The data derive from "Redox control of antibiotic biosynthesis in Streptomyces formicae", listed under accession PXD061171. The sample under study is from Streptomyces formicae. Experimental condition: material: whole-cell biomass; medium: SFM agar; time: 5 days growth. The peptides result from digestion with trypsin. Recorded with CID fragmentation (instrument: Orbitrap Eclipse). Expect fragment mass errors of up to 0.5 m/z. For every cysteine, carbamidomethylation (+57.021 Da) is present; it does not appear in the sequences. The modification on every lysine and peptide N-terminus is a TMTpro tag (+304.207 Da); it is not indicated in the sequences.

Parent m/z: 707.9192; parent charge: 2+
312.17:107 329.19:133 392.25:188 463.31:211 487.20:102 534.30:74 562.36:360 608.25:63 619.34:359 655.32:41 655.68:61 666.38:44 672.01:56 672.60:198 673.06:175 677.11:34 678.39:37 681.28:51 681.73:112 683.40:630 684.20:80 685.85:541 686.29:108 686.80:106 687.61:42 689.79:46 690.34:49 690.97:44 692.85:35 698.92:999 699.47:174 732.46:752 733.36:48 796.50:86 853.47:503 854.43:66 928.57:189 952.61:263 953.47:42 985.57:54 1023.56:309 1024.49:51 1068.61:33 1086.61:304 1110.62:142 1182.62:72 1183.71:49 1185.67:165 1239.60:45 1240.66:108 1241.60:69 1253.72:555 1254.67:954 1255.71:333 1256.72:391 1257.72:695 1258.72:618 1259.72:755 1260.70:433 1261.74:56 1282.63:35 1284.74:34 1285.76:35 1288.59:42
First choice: SAVGLPVGTPGR
Confidence: confident
Not ruled out: none found
Modifications: only the fixed ones; Chemical formula: C56[13C]7H108N16[15N]2O18; Calculated monoisotopic mass: 1413.8265 Da; Protein: Secreted protein (KY5_3374c, A0A291Q9U0); Residues: 233-244; Stretches of unproven order: P6-V7
Ions assigned:
312.17 107 y3-NH3
329.19 133 y3
392.25 188 b1
463.31 211 b2
487.20 102 y5
534.30 74 a3
562.36 360 b3
608.25 63 none
619.34 359 b4
655.32 41 none
655.68 61 none
666.38 44 y7-NH3
672.01 56 none
672.60 198 none
673.06 175 none
677.11 34 none
678.39 37 none
681.28 51 none
681.73 112 none
683.40 630 y7
684.20 80 y7 isotope
685.85 541 none
686.29 108 none
686.80 106 none
687.61 42 none
689.79 46 none
690.34 49 none
690.97 44 none
692.85 35 none
698.92 999 parent-H2O^2
699.47 174 none
732.46 752 b5
733.36 48 b5 isotope
796.50 86 y8
853.47 503 y9
854.43 66 y9 isotope
928.57 189 b7
952.61 263 y10
953.47 42 y10 isotope
985.57 54 b8
1023.56 309 y11
1024.49 51 y11 isotope
1068.61 33 b9-H2O
1086.61 304 b9
1110.62 142 none
1182.62 72 none
1183.71 49 b10
1185.67 165 none
1239.60 45 none
1240.66 108 b11
1241.60 69 b11 isotope
1253.72 555 none
1254.67 954 none
1255.71 333 none
1256.72 391 none
1257.72 695 none
1258.72 618 none
1259.72 755 none
1260.70 433 none
1261.74 56 none
1282.63 35 none
1284.74 34 none
1285.76 35 none
1288.59 42 none